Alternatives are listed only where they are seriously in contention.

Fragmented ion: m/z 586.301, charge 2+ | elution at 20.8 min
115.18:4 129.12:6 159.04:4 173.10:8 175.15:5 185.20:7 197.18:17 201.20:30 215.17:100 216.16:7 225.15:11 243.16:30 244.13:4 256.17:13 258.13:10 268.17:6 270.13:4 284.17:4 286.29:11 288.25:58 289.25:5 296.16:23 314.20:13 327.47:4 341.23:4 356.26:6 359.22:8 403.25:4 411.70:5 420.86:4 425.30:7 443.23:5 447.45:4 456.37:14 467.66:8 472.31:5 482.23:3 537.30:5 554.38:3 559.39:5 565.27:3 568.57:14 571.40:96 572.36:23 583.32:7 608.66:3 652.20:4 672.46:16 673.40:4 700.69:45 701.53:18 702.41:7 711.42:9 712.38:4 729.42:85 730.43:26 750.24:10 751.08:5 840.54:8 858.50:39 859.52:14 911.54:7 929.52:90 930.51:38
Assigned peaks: 175.15 is y1 +R | 288.25 is y2 +L | 403.25 is y3 +D | 571.40 is y5 +PA | 672.46 is y6 +T | 729.42 is y7 +G | 858.50 is y8 +Q(+0.98) | 929.52 is y9 +A | 243.16 is b2 +EI | 314.20 is b3 +A | 443.23 is b4 +Q(+0.98) | 554.38 is y5-NH3 | 711.42 is y7-H2O | 840.54 is y8-H2O | 911.54 is y9-H2O | 225.15 is b2-H2O | 296.16 is b3-H2O | 425.30 is b4-H2O | 482.23 is b5-H2O | 583.32 is b6-H2O | 215.17 is a2 | 472.31 is a5 | 286.29 is a3 or y5 2+ | 456.37 is y4-H2O or y9-H2O 2+ | 572.36 is y5 13C | 673.40 is y6 13C | 730.43 is y7 13C | 859.52 is y8 13C | 930.51 is y9 13C
Possible identities:
* EIAQ(+0.98)GTPADLR (0.99)
Theoretical neutral mass: 1170.5881 Da
Bond coverage: 8 of 10
Protein: ABC transporter related (Ccel_3262, B8I0Z5)
Organism: Ruminiclostridium cellulolyticum

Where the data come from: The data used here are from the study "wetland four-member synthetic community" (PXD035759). Cell pellets lysed in SDS/DTT buffer at 60 °C, TCA/acetone precipitation, filter-aided sample preparation with Trypsin/LysC digestion; 2D-LC-MS/MS, label-free, on an Orbitrap instrument. Sample conditions: organism: Ruminiclostridium cellulolyticum + Desulfovibrio vulgaris + Methanospirillum hungatei + Methanosaeta concilii; strain: H10 + Hildenborough + JF-1 + GP6; material: cells (quad-culture cell pellet); medium: modified VM medium with 10 g/L cellulose. enzyme=trypsin. The mass spectrometer used was LTQ Orbitrap Elite, with HCD as the fragmentation method. Fragments were measured at unit resolution, so match them within 0.5 m/z.